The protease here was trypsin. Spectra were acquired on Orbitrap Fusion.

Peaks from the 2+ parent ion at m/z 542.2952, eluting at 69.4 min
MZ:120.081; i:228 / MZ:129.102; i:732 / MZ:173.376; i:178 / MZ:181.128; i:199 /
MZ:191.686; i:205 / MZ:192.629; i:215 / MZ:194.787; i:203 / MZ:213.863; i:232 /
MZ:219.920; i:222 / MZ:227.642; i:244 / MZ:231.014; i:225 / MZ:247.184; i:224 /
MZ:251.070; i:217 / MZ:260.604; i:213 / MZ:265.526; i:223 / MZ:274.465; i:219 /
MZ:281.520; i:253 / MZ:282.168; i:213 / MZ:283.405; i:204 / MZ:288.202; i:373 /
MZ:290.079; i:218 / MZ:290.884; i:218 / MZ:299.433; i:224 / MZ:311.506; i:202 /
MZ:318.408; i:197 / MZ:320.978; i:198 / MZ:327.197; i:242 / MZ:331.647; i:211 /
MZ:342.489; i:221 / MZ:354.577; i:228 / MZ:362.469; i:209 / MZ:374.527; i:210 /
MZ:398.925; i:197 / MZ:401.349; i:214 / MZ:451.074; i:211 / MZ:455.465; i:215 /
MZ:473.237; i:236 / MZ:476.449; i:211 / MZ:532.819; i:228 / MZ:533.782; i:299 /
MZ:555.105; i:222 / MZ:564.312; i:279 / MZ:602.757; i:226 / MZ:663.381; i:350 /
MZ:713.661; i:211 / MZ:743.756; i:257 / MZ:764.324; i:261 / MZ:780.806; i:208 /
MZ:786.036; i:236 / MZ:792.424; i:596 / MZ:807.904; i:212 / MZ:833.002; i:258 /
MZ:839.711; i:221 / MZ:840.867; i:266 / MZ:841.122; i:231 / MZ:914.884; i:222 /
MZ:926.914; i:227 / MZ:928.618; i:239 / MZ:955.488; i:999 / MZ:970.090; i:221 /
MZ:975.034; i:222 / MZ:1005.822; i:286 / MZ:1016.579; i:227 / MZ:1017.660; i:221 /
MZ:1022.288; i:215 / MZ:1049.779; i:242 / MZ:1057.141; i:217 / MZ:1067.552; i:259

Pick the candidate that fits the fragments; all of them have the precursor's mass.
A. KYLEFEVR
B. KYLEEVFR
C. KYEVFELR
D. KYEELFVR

KYEVFELR, labeled C.

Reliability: high
Annotated peaks: 288.20 (y2), 564.31 (y4), 663.38 (y5), 792.42 (y6), 955.49 (y7), 533.78 (parent-NH3 2+), 120.08 (immonium F)